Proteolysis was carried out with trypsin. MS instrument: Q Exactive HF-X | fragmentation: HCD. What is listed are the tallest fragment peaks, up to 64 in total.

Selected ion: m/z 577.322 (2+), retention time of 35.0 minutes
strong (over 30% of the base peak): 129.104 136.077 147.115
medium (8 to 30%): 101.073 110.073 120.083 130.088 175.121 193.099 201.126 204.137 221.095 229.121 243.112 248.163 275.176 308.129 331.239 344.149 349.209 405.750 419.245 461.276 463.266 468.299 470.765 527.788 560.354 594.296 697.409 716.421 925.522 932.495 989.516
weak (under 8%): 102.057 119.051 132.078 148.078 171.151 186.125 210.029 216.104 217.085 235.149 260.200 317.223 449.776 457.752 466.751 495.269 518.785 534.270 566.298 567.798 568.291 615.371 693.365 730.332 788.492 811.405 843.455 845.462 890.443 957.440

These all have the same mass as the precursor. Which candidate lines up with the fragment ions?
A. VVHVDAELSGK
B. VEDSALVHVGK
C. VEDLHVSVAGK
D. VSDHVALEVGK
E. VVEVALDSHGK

C
For the b and y ions, the match counts are 3 for A, 8 for B, 14 for C, 3 for D and 3 for E.

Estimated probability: 99%
Peak annotations:
mz,ion
102.057,E immonium
110.073,H immonium
129.104,y1-H2O
130.088,y1-NH3
147.115,y1
186.125,y2-H2O
201.126,a2
204.137,y2
229.121,b2
275.176,y3
344.149,b3
349.209,y7++
405.750,y8++
461.276,y5
463.266,y9++
466.751,b9-H2O++
495.269,b10-H2O++
518.785,y10-H2O++
527.788,y10++
560.354,y6
566.298,a5
594.296,b5
693.365,b6
697.409,y7
925.522,y9
932.495,b9-H2O
989.516,b10-H2O
Likely co-fragmented peptide: YGSETFHALK (2+), giving b2 221.095, y2 260.200, b3 308.129, y3 331.239, y4 468.299, y5 615.371, y6 716.421, y7 845.462